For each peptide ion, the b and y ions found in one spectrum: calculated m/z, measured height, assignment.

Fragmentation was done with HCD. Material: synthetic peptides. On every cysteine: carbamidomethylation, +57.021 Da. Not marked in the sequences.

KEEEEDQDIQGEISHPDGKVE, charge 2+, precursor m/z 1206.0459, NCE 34
mz:247.129; rel:5; annotation:y2
mz:258.145; rel:6; annotation:b2
mz:375.224; rel:5; annotation:y3
mz:387.187; rel:10; annotation:b3
mz:432.245; rel:30; annotation:y4
mz:516.230; rel:10; annotation:b4
mz:547.272; rel:7; annotation:y5
mz:644.325; rel:100; annotation:y6
mz:760.300; rel:39; annotation:b6
mz:781.384; rel:19; annotation:y7
mz:868.416; rel:24; annotation:y8
mz:884.387; rel:2; annotation:b15++
mz:888.358; rel:8; annotation:b7
mz:932.913; rel:1; annotation:b16++
mz:981.500; rel:11; annotation:y9
mz:990.427; rel:10; annotation:b17++
mz:1003.385; rel:26; annotation:b8
mz:1012.956; rel:2; annotation:y18++
mz:1018.938; rel:2; annotation:b18++
mz:1077.477; rel:4; annotation:y19++
mz:1082.985; rel:16; annotation:b19++
mz:1110.543; rel:3; annotation:y10
mz:1116.469; rel:13; annotation:b9
mz:1132.519; rel:8; annotation:b20++
mz:1141.998; rel:3; annotation:y20++
mz:1167.564; rel:20; annotation:y11
mz:1244.528; rel:8; annotation:b10
mz:1295.623; rel:7; annotation:y12
mz:1301.549; rel:1; annotation:b11
mz:1408.707; rel:7; annotation:y13
mz:1430.592; rel:3; annotation:b12
mz:1523.734; rel:2; annotation:y14

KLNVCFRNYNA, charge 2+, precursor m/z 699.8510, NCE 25
mz:204.098; rel:12; annotation:y2
mz:242.186; rel:32; annotation:b2
mz:356.229; rel:16; annotation:b3
mz:367.161; rel:3; annotation:y3
mz:455.298; rel:22; annotation:b4
mz:459.753; rel:2; annotation:b7++
mz:516.774; rel:7; annotation:b8++
mz:522.240; rel:2; annotation:y8++
mz:579.261; rel:2; annotation:y9++
mz:598.306; rel:55; annotation:b9++
mz:615.328; rel:7; annotation:b5
mz:635.803; rel:9; annotation:y10++
mz:637.305; rel:18; annotation:y5
mz:655.327; rel:91; annotation:b10++
mz:762.397; rel:7; annotation:b6
mz:784.374; rel:24; annotation:y6
mz:918.498; rel:6; annotation:b7
mz:944.404; rel:77; annotation:y7
mz:1032.541; rel:4; annotation:b8
mz:1043.473; rel:32; annotation:y8
mz:1157.516; rel:100; annotation:y9
mz:1195.604; rel:5; annotation:b9
mz:1270.600; rel:41; annotation:y10

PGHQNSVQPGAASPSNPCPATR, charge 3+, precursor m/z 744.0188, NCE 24
mz:155.081; rel:2; annotation:b2
mz:175.119; rel:3; annotation:y1
mz:276.167; rel:2; annotation:y2
mz:292.140; rel:3; annotation:b3
mz:311.141; rel:2; annotation:b6++
mz:351.174; rel:11; annotation:y6++
mz:360.675; rel:2; annotation:b7++
mz:408.195; rel:5; annotation:y7++
mz:420.199; rel:4; annotation:b4
mz:424.704; rel:22; annotation:b8++
mz:444.257; rel:11; annotation:y4
mz:473.230; rel:3; annotation:b9++
mz:500.237; rel:68; annotation:y9++
mz:501.741; rel:20; annotation:b10++
mz:534.242; rel:2; annotation:b5
mz:537.260; rel:40; annotation:b11++
mz:543.753; rel:27; annotation:y10++
mz:572.778; rel:39; annotation:b12++
mz:579.272; rel:2; annotation:y11++
mz:604.287; rel:3; annotation:y5
mz:616.294; rel:44; annotation:b13++
mz:621.274; rel:4; annotation:b6
mz:664.821; rel:2; annotation:b14++
mz:691.828; rel:73; annotation:y14++
mz:701.340; rel:48; annotation:y6
mz:708.337; rel:4; annotation:b15++
mz:720.342; rel:18; annotation:b7
mz:755.857; rel:5; annotation:y15++
mz:765.358; rel:8; annotation:b16++
mz:815.383; rel:10; annotation:y7
mz:848.401; rel:91; annotation:b8
mz:893.900; rel:3; annotation:b18++
mz:902.415; rel:10; annotation:y8
mz:999.468; rel:100; annotation:y9
mz:1002.475; rel:6; annotation:b10
mz:1073.512; rel:9; annotation:b11
mz:1086.500; rel:30; annotation:y10
mz:1144.549; rel:12; annotation:b12
mz:1157.537; rel:15; annotation:y11
mz:1228.574; rel:4; annotation:y12
mz:1231.581; rel:19; annotation:b13
mz:1285.595; rel:3; annotation:y13
mz:1382.648; rel:10; annotation:y14
mz:1529.709; rel:2; annotation:b16

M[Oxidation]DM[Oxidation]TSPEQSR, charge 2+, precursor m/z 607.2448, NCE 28
mz:175.119; rel:8; annotation:y1
mz:262.151; rel:17; annotation:y2
mz:263.070; rel:24; annotation:b2
mz:390.210; rel:10; annotation:y3
mz:410.105; rel:25; annotation:b3
mz:476.214; rel:9; annotation:y8++
mz:511.153; rel:9; annotation:b4
mz:616.305; rel:100; annotation:y5
mz:703.337; rel:59; annotation:y6
mz:804.385; rel:44; annotation:y7
mz:951.420; rel:19; annotation:y8
mz:1066.447; rel:11; annotation:y9